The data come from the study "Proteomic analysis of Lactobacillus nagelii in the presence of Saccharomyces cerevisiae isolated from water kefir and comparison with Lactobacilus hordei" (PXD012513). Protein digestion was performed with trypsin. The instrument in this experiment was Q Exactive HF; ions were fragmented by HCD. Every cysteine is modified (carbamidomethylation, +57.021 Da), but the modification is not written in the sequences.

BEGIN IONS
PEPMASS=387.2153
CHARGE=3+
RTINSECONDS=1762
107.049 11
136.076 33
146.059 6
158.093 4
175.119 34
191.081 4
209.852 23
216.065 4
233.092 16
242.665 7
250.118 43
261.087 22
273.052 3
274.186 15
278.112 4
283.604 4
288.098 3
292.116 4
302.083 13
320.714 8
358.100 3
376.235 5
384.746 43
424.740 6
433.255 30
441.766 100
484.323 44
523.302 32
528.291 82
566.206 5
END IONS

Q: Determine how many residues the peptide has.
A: The peptide has 9 residues.

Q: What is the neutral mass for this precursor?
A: Evaluating 3 × (m/z − 1.00728) gives 1158.624 Da.

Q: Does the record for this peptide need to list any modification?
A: No modification to report.

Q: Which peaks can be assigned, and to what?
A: {"Imm-Y": 136.076, "y_1-NH3": 158.093, "y_1": 175.119, "y_4²⁺": 242.665, "a_2": 250.118, "b_2-NH3": 261.087, "y_2": 274.186, "b_2": 278.112, "y_5²⁺": 320.714, "y_6-NH3²⁺": 376.235, "y_6²⁺": 384.746, "y_7-NH3²⁺": 433.255, "y_7²⁺": 441.766, "y_4": 484.323, "y_8²⁺": 523.302}

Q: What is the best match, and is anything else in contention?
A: NYNQRPIVR, probability 99%

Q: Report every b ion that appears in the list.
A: b2.

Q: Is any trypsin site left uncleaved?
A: No.